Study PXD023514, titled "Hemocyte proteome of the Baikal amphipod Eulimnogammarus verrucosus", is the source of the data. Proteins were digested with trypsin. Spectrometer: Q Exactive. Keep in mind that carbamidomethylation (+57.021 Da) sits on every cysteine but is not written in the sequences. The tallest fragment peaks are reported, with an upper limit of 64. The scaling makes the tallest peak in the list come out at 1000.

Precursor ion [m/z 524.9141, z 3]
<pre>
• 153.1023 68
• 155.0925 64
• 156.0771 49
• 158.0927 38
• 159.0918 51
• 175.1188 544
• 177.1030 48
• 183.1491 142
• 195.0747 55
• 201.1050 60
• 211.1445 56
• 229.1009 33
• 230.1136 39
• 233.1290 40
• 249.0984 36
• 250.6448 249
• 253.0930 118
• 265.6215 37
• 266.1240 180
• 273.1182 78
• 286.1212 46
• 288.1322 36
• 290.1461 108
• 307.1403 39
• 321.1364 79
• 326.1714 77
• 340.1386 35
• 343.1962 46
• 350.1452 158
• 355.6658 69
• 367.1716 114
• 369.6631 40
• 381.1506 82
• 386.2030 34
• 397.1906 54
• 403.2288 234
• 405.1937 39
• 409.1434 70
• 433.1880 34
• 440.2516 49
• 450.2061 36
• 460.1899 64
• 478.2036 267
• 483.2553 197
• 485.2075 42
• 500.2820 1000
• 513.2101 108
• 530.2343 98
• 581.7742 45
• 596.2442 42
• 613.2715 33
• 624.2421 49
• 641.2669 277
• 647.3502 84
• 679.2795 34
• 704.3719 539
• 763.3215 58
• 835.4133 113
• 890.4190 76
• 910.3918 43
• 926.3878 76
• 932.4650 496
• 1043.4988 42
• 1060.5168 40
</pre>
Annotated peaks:
y1 +R	175.12
y2 +D	290.15
y3 +L	403.23
y4 +P	500.28
y4²⁺	250.64
y5 +F	647.35
y6 +G	704.37
y7 +M	835.41
y8 +P	932.47
y9 +Q	1060.52
b4	513.21
b5 +Q	641.27
b5²⁺	321.14
b6²⁺ +P	369.66
b8 +MG	926.39
y1-NH3	158.09
y2-NH3	273.12
y3-NH3	386.20
y4-NH3	483.26
y9-NH3	1043.50
b5-NH3	624.24
a2	233.13
a5	613.27
int. PL-CO	183.15
int. PM-CO	201.11
int. PL	211.14
int. PM	229.10
int. DH	253.09
int. HQ	266.12
int. PMG	286.12
int. PLD	326.17
int. PDH	350.15
int. DHQ	381.15
int. PMGF	433.19
int. PDHQ	478.20
Sequence: YPDHQPMGFPLDR, probability 99%
PTMs: none | Molecular formula: C71H101N19O20S | Calculated monoisotopic mass: 1571.7191 Da | Matched intensity: 79% | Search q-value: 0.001